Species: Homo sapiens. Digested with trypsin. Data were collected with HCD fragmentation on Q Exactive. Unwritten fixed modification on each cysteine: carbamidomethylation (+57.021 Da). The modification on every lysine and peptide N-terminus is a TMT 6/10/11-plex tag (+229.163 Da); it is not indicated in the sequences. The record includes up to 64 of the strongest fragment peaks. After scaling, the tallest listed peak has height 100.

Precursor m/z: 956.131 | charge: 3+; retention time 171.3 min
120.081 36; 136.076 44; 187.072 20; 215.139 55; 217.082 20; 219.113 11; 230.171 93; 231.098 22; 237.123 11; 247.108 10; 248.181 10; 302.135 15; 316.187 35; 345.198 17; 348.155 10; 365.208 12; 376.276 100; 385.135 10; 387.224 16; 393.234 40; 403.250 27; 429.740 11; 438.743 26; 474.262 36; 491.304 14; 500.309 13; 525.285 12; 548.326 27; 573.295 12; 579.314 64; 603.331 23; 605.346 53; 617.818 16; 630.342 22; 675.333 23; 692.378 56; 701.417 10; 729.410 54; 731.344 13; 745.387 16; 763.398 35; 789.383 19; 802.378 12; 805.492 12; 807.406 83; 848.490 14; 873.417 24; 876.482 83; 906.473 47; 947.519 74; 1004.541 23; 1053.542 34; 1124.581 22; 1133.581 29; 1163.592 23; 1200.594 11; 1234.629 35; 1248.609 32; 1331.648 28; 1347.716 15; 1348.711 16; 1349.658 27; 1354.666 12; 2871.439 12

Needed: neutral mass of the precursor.
That works out to 2865.371 Da: (m/z − 1.00728) × 3.

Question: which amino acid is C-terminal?
Lysine, i.e. K.

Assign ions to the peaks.
376.276 -> y1, 491.304 -> y2, 548.326 -> y3, 605.346 -> y4, 692.378 -> y5, 807.406 -> y6, 906.473 -> y7, 1053.542 -> y8, 1124.581 -> y9, 1354.666 -> y11, 393.234 -> b1, 579.314 -> b2, 763.398 -> b4, 876.482 -> b5, 947.519 -> b6, 1004.541 -> b7, 1133.581 -> b8, 1248.609 -> b9, 1349.658 -> b10, 745.387 -> b4-18, 1331.648 -> b10-18, 848.490 -> a5, 187.072 -> int GE, 217.082 -> int DT, 219.113 -> int AF, 231.098 -> int TE, 302.135 -> int TEA, 348.155 -> int EAF, 120.081 -> imm F, 136.076 -> imm Y, 230.171 -> intact tag

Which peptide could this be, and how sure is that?
YWPSLAGEDTYTEAFVDSGGDK
Estimated confidence: 0.99